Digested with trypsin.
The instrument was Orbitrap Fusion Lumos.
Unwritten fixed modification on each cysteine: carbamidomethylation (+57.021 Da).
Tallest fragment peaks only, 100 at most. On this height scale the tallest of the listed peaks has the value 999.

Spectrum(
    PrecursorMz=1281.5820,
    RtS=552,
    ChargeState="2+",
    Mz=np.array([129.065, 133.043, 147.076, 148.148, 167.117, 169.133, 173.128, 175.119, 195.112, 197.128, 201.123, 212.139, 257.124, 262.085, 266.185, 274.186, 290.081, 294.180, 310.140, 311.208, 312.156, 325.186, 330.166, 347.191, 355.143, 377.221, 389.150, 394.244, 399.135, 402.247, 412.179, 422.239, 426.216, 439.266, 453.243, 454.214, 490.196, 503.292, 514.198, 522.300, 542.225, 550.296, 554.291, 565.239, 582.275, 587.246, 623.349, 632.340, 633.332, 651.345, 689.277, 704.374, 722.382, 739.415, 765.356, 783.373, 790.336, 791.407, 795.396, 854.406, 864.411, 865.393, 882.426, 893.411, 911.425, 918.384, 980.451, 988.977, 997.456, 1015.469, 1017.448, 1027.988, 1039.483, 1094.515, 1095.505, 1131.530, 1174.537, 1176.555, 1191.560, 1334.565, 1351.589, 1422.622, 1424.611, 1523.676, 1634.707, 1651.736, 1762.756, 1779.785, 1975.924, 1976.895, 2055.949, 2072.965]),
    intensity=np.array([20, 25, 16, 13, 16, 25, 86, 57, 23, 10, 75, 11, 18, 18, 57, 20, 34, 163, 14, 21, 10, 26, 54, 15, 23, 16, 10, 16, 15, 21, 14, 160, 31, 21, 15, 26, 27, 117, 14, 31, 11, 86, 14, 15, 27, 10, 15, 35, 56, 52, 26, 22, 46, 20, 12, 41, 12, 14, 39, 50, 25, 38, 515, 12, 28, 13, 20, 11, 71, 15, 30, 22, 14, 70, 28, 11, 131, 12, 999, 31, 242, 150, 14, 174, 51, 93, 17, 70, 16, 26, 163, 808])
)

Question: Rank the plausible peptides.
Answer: TVECPPVQQTACPPDSYETQVR
Reliability: very strong

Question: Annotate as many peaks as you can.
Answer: 133.043: immonium C(cam); 167.117: PP-CO internal; 169.133: PV-CO internal; 173.128: a2+; 175.119: y1+; 195.112: PP internal; 197.128: PV internal; 201.123: b2+; 257.124: QQ internal; 262.085: EC-CO internal; 274.186: y2+; 290.081: EC internal; 294.180: PPV internal; 310.140: PPD internal; 312.156: b3-H2O+; 325.186: PVQ internal; 330.166: b3+; 355.143: CPP internal; 389.150: VEC internal; 402.247: y3+; 422.239: PPVQ internal; 453.243: PVQQ internal; 454.214: CPPV internal; 490.196: b4+; 503.292: y4+; 550.296: PPVQQ internal; 554.291: PVQQT internal; 587.246: b5+; 632.340: y5+; 651.345: PPVQQT internal; 689.277: PPDSYE internal; 765.356: b7-H2O+; 783.373: b7+; 795.396: y6+; 864.411: y7-H2O+; 865.393: y7-NH3+; 882.426: y7+; 893.411: b8-H2O+; 911.425: b8+; 997.456: y8+; 1027.988: y18-H2O++; 1039.483: b9+; 1094.515: y9+; 1174.537: y10-NH3+; 1191.560: y10+; 1334.565: y11-NH3+; 1351.589: y11+; 1422.622: y12+; 1523.676: y13+; 1634.707: y14-NH3+; 1651.736: y14+; 1762.756: y15-NH3+; 1779.785: y15+; 1975.924: y17+; 2055.949: y18-NH3+; 2072.965: y18+

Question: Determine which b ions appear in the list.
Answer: b2, b3, b4, b5, b7, b8 and b9.